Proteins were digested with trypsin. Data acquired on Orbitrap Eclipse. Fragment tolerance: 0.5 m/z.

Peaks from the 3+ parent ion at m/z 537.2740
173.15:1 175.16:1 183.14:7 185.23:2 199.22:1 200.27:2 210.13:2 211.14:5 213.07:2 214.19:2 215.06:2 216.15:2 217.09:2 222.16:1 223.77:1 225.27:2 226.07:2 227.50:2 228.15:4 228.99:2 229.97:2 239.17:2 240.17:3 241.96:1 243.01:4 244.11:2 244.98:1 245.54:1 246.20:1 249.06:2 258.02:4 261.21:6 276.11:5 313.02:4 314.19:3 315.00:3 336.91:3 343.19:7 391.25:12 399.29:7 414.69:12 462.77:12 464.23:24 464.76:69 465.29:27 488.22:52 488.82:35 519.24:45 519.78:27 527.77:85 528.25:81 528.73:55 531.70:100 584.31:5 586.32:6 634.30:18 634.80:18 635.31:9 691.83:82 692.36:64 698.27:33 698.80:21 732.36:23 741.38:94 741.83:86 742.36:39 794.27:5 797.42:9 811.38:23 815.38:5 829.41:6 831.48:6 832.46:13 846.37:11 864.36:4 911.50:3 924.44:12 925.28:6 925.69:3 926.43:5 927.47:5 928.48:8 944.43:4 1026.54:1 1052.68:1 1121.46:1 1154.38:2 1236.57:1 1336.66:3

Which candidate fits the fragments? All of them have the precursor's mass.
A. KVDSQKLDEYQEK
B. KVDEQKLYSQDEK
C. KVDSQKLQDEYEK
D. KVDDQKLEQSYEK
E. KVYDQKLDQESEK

Option C, KVDSQKLQDEYEK.

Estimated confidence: very strong
Fragment annotation: 228.15 b2, 276.11 y2, 343.19 b3, 391.25 b7-18^2 or b10^3, 462.77 y7^2, 464.76 b8^2, 488.82 b12^3, 531.70 p-18^3, 586.32 b10^2, 634.80 y10^2, 691.83 y11^2, 732.36 b12^2 or y12-18^2, 741.38 y12^2, 811.38 y6, 924.44 y7, 925.28 y7 M+1, 927.47 b8